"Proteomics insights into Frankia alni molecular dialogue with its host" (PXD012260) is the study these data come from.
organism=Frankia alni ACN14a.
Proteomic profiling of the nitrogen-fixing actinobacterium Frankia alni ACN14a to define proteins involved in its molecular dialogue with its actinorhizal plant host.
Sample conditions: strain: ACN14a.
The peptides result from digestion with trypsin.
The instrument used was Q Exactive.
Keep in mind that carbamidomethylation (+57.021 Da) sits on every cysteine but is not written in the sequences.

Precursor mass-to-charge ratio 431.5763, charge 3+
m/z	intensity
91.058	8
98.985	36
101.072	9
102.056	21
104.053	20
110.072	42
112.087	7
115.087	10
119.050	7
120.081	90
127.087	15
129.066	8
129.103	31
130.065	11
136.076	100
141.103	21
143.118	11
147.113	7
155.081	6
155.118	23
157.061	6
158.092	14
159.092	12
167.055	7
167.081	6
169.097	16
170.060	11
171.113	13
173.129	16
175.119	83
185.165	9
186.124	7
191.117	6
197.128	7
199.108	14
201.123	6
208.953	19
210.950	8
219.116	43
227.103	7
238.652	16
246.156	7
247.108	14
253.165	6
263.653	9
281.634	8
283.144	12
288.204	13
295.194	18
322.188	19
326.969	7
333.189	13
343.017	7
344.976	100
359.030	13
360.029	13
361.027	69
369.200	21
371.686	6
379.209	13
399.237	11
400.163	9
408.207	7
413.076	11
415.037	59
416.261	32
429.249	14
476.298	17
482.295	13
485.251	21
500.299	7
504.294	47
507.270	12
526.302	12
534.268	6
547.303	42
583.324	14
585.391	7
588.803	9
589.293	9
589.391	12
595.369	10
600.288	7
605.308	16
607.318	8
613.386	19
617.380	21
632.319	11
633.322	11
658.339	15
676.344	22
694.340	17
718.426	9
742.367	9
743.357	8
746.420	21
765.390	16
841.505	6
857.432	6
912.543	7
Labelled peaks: 175.119 is y1 +R, 288.204 is y2 +L, 416.261 is y3 +Q, 547.303 is y4 +M, 676.344 is y5 +E, 504.294 is b4, 617.380 is b5 +L, 746.420 is b6 +E, 158.092 is y1-NH3, 399.237 is y3-NH3, 658.339 is y5-H2O, 253.165 is b2-NH3, 127.087 is b2-NH3 2+, 476.298 is a4, 718.426 is a6, 101.072 is imm(Q), 102.056 is imm(E), 104.053 is imm(M), 112.087 is imm(R-NH3), 136.076 is imm(Y)
Top hit: LRAYLEMQLR
Confidence: 0.99
Formula: C57H97N17O15S
Calculated mass: 1291.7071 Da
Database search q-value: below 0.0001
Species: Frankia alni
Precursor neutral mass: 1291.707 Da
Residues the ladder does not order: L1-Y4